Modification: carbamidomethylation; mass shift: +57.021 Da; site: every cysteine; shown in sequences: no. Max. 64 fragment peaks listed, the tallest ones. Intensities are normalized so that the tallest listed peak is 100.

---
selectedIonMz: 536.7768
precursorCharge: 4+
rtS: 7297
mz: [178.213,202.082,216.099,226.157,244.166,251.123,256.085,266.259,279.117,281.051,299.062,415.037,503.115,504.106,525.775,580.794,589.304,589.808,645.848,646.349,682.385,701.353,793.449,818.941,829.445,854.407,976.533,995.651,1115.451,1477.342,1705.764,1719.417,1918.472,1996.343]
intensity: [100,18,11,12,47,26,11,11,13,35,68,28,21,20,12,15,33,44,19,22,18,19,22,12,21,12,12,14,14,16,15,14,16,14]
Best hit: FKSEFSQLSNFFTHSLPK (0.90)
Chemical formula: C101H146N24O28; Calculated monoisotopic mass: 2143.0738 Da; Precursor error: +2.0 ppm; Explained intensity: 30%; From protein: Histidine-rich glycoprotein (HRG, F6ZZL9); Location: 508-525; Organism: Macaca mulatta; Order not shown by the fragments: F1-Q7, S9-N10, T13-L16, P17-K18
What each peak is: 226.157 = y_2-H2O, 244.166 = y_2, 580.794 = y_10-NH3++, 589.304 = y_10++, 589.808 = y_10++ 13C, 645.848 = y_11++, 646.349 = y_11++ 13C, 682.385 = y_6, 854.407 = b_7, 976.533 = y_8

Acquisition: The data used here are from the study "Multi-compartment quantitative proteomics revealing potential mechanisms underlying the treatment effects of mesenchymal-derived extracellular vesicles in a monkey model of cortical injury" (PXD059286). Source species: Macaca mulatta. The sample: material: depleted plasma; health: cortical injury of primary motor cortex; time: 14 days after injury (before second infusion). The protease here was trypsin. The mass spectrometer used was Orbitrap Fusion Lumos, with HCD as the fragmentation method.